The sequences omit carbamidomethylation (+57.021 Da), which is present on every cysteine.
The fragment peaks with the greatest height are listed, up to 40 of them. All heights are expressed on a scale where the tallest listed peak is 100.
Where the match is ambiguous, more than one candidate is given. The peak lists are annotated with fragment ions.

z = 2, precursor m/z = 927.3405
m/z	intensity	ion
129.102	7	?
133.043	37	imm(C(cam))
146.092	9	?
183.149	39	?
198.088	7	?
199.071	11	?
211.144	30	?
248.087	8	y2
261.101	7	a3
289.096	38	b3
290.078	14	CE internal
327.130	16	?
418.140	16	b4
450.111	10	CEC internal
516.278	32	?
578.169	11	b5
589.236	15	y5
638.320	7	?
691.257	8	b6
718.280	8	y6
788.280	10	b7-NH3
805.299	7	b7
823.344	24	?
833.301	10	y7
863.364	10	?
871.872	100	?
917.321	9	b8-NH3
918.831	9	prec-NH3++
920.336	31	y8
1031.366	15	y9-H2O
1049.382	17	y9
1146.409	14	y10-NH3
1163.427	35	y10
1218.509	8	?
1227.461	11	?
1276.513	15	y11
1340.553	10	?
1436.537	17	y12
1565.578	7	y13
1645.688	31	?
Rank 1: AGCECLNESDEHGFDN 99%
Matched intensity: 51%
Bond coverage: 10 of 15
Neutral mass: 1852.666 Da

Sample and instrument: The biological material was derived from Homo sapiens. Fragmentation technique: HCD.